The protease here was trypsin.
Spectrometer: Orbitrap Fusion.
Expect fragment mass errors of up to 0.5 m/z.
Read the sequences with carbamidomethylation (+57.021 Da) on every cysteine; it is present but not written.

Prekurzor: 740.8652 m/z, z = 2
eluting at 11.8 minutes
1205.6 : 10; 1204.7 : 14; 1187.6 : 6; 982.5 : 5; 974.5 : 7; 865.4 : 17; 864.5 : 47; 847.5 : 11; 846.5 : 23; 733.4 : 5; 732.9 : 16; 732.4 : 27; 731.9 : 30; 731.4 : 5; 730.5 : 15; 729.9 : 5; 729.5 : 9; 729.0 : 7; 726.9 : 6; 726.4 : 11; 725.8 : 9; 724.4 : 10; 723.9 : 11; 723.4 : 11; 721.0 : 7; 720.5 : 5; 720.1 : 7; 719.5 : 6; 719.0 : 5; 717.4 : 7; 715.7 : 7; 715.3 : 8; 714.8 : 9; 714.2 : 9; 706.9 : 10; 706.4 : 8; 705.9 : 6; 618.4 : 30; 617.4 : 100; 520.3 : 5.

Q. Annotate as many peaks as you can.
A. y4 520.3; y5 +P 617.4; y6 +L 730.5; y8 +DE 974.5; y10 +TE 1204.7; b7 864.5; b7-18 846.5; a6 723.4; parent-18(2+) 731.9; y5 isotope 618.4; y6 isotope 731.4; b7-18 isotope 847.5; b7 isotope 865.4; y10 isotope 1205.6

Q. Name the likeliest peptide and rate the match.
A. LYTEDELPPEFK [0.90]; alternatively LYSEEELPPEFK [0.05]
Another sequence also explains some of the peaks.

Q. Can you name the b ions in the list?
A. b7.